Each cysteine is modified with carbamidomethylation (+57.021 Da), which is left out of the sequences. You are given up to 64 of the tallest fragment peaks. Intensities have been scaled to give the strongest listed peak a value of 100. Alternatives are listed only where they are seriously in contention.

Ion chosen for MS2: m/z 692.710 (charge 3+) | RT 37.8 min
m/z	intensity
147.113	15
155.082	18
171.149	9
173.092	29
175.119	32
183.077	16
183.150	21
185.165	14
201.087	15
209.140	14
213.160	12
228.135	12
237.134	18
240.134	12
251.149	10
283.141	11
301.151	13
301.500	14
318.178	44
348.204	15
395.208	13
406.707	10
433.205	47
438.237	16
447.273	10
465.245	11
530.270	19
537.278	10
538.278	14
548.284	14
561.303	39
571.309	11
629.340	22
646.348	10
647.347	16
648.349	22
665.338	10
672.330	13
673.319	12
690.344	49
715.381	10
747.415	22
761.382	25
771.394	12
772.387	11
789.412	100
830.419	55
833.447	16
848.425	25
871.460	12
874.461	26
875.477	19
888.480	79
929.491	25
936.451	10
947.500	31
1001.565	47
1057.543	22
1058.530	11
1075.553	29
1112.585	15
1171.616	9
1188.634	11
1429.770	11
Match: EAPIHVSNVQLVVEKDGNK - 0.99
PTMs: none | Monoisotopic mass: 2075.1011 Da | Matched intensity: 79% | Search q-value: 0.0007 | Measured neutral mass: 2075.108 Da | Termini: one end was not made by the enzyme | Order not fixed by the main ion series: E1-A2, P3-I4, S7-N8, G17-N18
Ions assigned: y1 at 147.113; a2 at 173.092; b2-H2O at 183.077; int(LV-CO) at 185.165; b2 at 201.087; int(HV-CO) at 209.140; int(LV) at 213.160; int(VQ) at 228.135; int(HV) at 237.134; int(IH) at 251.149; y3-NH3 at 301.151; y3 at 318.178; int(PIH) at 348.204; y7²⁺ at 395.208; y4 at 433.205; int(PIHV) at 447.273; b9-H2O²⁺ at 465.245; b5-H2O at 530.270; b10²⁺ at 538.278; b5 at 548.284; y5 at 561.303; b6-H2O at 629.340; b6 at 647.347; int(PIHVSN) at 648.349; y6-H2O at 672.330; y6-NH3 at 673.319; y6 at 690.344; y13²⁺ at 715.381; y7-H2O at 771.394; y7-NH3 at 772.387; y7 at 789.412; b8-H2O at 830.419; y15²⁺ at 833.447; b8 at 848.425; y8-NH3 at 871.460; y8 at 888.480; b9-H2O at 929.491; b9 at 947.500; y9 at 1001.565; b10-H2O at 1057.543; b10-NH3 at 1058.530; b10 at 1075.553; y10-NH3 at 1112.585; b11-NH3 at 1171.616; b11 at 1188.634; y13 at 1429.770

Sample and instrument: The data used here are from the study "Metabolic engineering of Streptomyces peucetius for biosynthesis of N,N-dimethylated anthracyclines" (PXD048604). Organism of origin: Streptomyces peucetius subsp. caesius. Digestion: trypsin. Acquisition: HCD on Q Exactive HF.